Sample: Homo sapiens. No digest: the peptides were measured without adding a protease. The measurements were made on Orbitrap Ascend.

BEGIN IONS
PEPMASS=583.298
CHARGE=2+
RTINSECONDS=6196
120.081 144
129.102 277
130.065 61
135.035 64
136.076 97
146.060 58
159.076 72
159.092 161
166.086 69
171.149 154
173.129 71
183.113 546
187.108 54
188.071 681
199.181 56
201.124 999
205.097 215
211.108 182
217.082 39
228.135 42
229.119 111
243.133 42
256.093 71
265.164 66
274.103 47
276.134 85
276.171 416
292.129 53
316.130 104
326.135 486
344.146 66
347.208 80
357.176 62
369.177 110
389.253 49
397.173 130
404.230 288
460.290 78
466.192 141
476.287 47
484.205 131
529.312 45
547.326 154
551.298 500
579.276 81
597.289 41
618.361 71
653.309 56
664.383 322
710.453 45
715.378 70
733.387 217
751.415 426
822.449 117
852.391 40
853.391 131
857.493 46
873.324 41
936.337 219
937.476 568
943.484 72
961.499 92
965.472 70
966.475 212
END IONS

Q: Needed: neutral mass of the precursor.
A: 1164.581 Da, from (m/z − 1.00728) × 2.

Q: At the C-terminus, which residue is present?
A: Tryptophan [W].

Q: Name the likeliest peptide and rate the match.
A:
1) EVDASIFKAW, probability 99%

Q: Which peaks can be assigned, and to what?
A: y1 205.097; y2 276.134; y3 404.230; y4 551.298; y5 664.383; y6 751.415; y7 822.449; y8 937.476; b2 229.119; b3 344.146; b9 961.499; b2-H2O 211.108; b3-H2O 326.135; b4-H2O 397.173; b5-H2O 484.205; b6-H2O 597.289; b9-H2O 943.484; a2 201.124; internal AS 159.076; internal DAS-H2O 256.093; internal DAS 274.103; internal FK 276.171; internal FKA 347.208; internal IFK 389.253; internal IFKA 460.290; internal SIFK 476.287; imm. F 120.081; imm. W 159.092

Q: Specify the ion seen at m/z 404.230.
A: Assignment for m/z 404.230: y3, i.e. the last 3 residues (KAW), charge 1+.

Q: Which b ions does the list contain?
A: b2, b3 and b9.

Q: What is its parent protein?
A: Interferon regulatory factor 8 (IRF8, Q02556), residues 51 to 60.